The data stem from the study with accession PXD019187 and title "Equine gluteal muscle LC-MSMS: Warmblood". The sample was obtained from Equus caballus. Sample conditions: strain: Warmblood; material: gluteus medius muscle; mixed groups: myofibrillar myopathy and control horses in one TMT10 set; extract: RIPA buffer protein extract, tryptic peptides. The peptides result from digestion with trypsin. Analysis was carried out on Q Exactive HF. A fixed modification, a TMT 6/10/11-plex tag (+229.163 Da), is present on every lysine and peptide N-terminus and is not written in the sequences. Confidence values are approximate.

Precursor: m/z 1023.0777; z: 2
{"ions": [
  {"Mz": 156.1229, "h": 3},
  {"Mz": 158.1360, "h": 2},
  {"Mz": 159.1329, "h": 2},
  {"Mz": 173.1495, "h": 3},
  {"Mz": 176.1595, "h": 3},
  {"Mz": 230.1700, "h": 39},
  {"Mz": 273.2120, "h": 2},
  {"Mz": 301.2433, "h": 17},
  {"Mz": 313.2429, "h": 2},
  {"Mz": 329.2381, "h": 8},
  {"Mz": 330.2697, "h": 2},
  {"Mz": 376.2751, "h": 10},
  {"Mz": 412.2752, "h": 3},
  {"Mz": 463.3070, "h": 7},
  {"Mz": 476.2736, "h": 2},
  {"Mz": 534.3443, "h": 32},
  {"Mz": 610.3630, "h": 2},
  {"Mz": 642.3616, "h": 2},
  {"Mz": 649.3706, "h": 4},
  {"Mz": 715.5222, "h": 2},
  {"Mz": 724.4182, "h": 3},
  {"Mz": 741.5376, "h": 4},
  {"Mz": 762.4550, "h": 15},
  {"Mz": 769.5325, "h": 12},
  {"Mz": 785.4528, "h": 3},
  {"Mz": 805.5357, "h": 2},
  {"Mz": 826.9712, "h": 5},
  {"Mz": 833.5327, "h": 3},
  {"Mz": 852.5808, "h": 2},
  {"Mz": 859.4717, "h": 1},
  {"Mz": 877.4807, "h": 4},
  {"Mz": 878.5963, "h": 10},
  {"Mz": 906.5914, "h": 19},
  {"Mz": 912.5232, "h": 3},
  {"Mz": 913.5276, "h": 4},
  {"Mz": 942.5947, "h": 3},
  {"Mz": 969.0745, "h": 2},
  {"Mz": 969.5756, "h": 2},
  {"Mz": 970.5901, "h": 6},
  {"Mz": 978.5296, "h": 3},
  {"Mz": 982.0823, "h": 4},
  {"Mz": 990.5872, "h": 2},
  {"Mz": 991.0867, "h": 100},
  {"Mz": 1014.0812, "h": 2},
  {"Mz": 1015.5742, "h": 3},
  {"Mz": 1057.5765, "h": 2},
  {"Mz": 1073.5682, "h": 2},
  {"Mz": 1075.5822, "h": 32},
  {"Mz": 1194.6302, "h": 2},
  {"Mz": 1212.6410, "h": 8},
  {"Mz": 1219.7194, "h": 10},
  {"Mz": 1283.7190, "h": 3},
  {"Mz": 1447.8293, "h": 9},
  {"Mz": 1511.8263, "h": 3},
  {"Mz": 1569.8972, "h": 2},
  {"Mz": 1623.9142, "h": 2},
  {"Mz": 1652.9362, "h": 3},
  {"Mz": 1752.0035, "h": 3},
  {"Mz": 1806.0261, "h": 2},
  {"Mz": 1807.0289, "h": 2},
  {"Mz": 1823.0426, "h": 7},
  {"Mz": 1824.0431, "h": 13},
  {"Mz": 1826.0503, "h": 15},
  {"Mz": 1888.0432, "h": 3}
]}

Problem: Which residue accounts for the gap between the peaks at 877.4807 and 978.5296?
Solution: With a residue mass of 101.0477, threonine (T) matches the gap of 101.0489.

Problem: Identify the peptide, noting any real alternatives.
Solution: VM[Oxidation]KHPTDLDASK
Probability: 0.99
Lower-ranked matches: nothing close

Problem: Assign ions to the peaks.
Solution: 376.2751 [y1]; 463.3070 [y2]; 534.3443 [y3]; 649.3706 [y4]; 762.4550 [y5]; 877.4807 [y6]; 978.5296 [y7]; 1075.5822 [y8]; 1212.6410 [y9]; 1569.8972 [y10]; 785.4528 [y10++]; 329.2381 [b1]; 476.2736 [b2]; 833.5327 [b3]; 970.5901 [b4]; 1283.7190 [b7]; 642.3616 [b7++]; 1511.8263 [b9]; 859.4717 [y6-H2O]; 1057.5765 [y8-H2O]; 1194.6302 [y9-H2O]; 1652.9362 [y11-CH4SO]; 412.2752 [b2-CH4SO]; 769.5325 [b3-CH4SO]; 906.5914 [b4-CH4SO]; 1219.7194 [b7-CH4SO]; 1447.8293 [b9-CH4SO]; 301.2433 [a1]; 805.5357 [a3]; 942.5947 [a4]; 991.0867 [prec-CH4SO++]; 1014.0812 [prec-H2O++]; 230.1700 [tag ion]

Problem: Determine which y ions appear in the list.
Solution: y1, y2, y3, y4, y5, y6, y7, y8, y9 and y10.

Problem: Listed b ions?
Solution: b1, b2, b3, b4, b7 and b9.